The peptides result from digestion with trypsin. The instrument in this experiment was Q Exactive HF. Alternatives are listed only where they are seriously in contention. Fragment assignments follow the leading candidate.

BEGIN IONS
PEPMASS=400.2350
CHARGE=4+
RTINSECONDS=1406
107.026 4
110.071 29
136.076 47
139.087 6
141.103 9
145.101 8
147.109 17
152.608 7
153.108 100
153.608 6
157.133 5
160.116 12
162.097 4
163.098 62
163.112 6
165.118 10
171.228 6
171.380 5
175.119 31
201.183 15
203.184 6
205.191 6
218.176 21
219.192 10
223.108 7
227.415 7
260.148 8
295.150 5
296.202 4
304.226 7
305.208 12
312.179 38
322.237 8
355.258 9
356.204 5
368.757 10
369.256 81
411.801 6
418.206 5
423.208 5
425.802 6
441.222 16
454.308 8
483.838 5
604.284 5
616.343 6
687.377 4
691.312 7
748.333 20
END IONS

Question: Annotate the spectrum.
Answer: 110.071 = H immonium, 136.076 = Y immonium, 175.119 = y1+, 295.150 = y2-NH3+, 312.179 = y2+, 369.256 = b1++, 423.208 = y3-H2O+, 425.802 = b2++, 441.222 = y3+, 454.308 = b3++, 604.284 = y4+, 691.312 = y5+, 748.333 = y6+

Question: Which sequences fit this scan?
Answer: (itraq8)-K(itraq8)LGSYEHR
Estimated confidence: 99%
Runners-up: nothing close

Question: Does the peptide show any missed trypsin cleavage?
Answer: 1 left uncut: after K1.

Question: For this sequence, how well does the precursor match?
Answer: The error is -5.5 ppm, given a calculated m/z of 400.2372.